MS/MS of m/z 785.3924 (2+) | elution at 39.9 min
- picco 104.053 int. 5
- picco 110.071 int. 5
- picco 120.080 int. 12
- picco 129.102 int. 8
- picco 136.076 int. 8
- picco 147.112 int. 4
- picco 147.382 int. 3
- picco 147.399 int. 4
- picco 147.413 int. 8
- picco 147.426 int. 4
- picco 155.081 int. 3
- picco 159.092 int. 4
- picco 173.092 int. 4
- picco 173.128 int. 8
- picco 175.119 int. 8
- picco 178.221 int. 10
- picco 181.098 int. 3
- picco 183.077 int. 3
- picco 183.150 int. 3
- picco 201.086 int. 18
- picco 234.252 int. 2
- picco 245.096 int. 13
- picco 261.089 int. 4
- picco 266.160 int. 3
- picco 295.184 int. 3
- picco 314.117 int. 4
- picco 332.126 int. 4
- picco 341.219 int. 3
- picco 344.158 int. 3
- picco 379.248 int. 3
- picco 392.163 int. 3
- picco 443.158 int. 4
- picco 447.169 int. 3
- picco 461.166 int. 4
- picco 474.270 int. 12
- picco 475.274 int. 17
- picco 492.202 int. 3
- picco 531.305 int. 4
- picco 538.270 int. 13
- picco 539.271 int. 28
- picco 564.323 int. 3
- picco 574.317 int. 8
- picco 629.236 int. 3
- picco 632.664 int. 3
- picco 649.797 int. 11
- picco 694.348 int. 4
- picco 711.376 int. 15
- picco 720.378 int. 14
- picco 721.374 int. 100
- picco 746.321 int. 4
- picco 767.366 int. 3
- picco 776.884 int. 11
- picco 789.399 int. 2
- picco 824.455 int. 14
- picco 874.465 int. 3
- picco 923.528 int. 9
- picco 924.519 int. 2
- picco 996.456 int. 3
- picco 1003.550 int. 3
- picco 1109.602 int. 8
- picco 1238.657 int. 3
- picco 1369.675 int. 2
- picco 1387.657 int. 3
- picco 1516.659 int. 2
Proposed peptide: EAMEWVIHKLNAE
Assignment confidence: 99%
Close rivals: none found
Modifications: none
Chemical formula: C70H108N18O21S
Precursor mass error: +2.9 ppm
Bond coverage: 7 of 12
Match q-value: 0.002
Labelled peaks:
- picco 104.053 int. 5 [Imm-M]
- picco 110.071 int. 5 [Imm-H]
- picco 120.080 int. 12 [none]
- picco 129.102 int. 8 [none]
- picco 136.076 int. 8 [none]
- picco 147.112 int. 4 [none]
- picco 147.382 int. 3 [none]
- picco 147.399 int. 4 [none]
- picco 147.413 int. 8 [none]
- picco 147.426 int. 4 [none]
- picco 155.081 int. 3 [none]
- picco 159.092 int. 4 [Imm-W]
- picco 173.092 int. 4 [a2]
- picco 173.128 int. 8 [none]
- picco 175.119 int. 8 [none]
- picco 178.221 int. 10 [none]
- picco 181.098 int. 3 [none]
- picco 183.077 int. 3 [b2-H2O]
- picco 183.150 int. 3 [none]
- picco 201.086 int. 18 [b2]
- picco 234.252 int. 2 [none]
- picco 245.096 int. 13 [none]
- picco 261.089 int. 4 [none]
- picco 266.160 int. 3 [none]
- picco 295.184 int. 3 [none]
- picco 314.117 int. 4 [b3-H2O]
- picco 332.126 int. 4 [b3]
- picco 341.219 int. 3 [none]
- picco 344.158 int. 3 [none]
- picco 379.248 int. 3 [int(IHK)]
- picco 392.163 int. 3 [none]
- picco 443.158 int. 4 [b4-H2O]
- picco 447.169 int. 3 [int(MEW)]
- picco 461.166 int. 4 [b4]
- picco 474.270 int. 12 [none]
- picco 475.274 int. 17 [none]
- picco 492.202 int. 3 [none]
- picco 531.305 int. 4 [none]
- picco 538.270 int. 13 [none]
- picco 539.271 int. 28 [none]
- picco 564.323 int. 3 [none]
- picco 574.317 int. 8 [y5]
- picco 629.236 int. 3 [b5-H2O]
- picco 632.664 int. 3 [none]
- picco 649.797 int. 11 [none]
- picco 694.348 int. 4 [y6-NH3]
- picco 711.376 int. 15 [y6]
- picco 720.378 int. 14 [none]
- picco 721.374 int. 100 [none]
- picco 746.321 int. 4 [b6]
- picco 767.366 int. 3 [none]
- picco 776.884 int. 11 [precursor-NH3 2+]
- picco 789.399 int. 2 [none]
- picco 824.455 int. 14 [y7]
- picco 874.465 int. 3 [none]
- picco 923.528 int. 9 [y8]
- picco 924.519 int. 2 [y8 13C]
- picco 996.456 int. 3 [b8]
- picco 1003.550 int. 3 [none]
- picco 1109.602 int. 8 [y9]
- picco 1238.657 int. 3 [y10]
- picco 1369.675 int. 2 [y11]
- picco 1387.657 int. 3 [none]
- picco 1516.659 int. 2 [none]

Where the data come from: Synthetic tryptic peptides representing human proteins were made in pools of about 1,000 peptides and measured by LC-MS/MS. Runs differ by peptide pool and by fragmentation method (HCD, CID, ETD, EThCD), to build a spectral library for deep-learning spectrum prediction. The sample: run type: standard; material: synthetic tryptic peptide pool. Recorded with HCD fragmentation (instrument: Orbitrap Fusion ETD). Source: synthetic peptides.